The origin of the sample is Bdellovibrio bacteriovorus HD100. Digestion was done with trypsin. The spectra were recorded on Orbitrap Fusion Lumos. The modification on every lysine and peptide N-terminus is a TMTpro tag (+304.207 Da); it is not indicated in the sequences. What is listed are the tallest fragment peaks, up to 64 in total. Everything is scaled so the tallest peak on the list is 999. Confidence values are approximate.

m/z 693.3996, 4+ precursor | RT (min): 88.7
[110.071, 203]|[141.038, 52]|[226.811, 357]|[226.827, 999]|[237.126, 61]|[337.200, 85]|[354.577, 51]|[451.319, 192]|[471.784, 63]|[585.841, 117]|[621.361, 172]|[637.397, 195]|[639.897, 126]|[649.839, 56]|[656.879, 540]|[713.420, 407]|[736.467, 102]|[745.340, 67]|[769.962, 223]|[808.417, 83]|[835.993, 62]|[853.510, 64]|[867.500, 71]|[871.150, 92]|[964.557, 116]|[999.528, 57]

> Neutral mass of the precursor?
The calculation (m/z − 1.00728) × 4 returns 2769.569 Da.

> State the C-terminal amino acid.
K (lysine).

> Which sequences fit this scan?
RPDIVGLDAAILMHPMVWK
ID confidence: 99%
Also possible: n/a

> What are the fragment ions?
110.071: imm H; 337.200: b3^2+; 451.319: y1; 471.784: b6^2+; 585.841: b8^2+; 621.361: b9^2+; 637.397: y2; 656.879: b10^2+; 713.420: b11^2+; 736.467: y3; 769.962: b12^2+; 867.500: y4; 964.557: y5

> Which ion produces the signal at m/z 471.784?
m/z 471.784 is identified as b6^2+, representing the first 6 residues (RPDIVG), charge 2+.

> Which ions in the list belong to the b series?
b3, b6, b8, b9, b10, b11 and b12.

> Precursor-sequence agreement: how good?
Calc. m/z 693.3994, error +0.4 ppm.